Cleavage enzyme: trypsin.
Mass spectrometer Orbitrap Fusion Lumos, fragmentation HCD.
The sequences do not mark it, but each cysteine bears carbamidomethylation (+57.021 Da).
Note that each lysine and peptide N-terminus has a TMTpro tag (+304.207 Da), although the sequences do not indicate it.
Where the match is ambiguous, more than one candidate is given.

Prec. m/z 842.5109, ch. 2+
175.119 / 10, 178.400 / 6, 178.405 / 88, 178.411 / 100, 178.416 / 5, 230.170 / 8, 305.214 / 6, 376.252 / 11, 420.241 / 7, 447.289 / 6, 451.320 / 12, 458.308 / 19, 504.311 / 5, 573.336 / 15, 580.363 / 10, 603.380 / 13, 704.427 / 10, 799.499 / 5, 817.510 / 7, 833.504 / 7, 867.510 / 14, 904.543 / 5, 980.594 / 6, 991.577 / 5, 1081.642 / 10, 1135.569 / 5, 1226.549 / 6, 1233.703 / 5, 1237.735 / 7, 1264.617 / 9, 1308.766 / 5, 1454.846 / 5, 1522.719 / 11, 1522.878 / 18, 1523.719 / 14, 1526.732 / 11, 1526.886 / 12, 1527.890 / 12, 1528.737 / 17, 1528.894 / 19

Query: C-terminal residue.
Lysine (K)

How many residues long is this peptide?
Peptide length = 11 residues.

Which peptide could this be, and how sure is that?
AAGVTISSIEK (confidence 99%)

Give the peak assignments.
867.510: y5 | 603.380: b4 | 451.320: y1 | 376.252: b1 | 1081.642: y7 | 704.427: b5 | 580.363: y2 | 833.504: parent-H2O^2+ | 817.510: b6 | 1237.735: y9 | 980.594: y6 | 305.214: intact tag | 447.289: b2 | 1233.703: b10 | 904.543: b7 | 1308.766: y10 | 799.499: b6-H2O | 991.577: b8 | 504.311: b3

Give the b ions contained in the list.
b1, b2, b3, b4, b5, b6, b7, b8 and b10.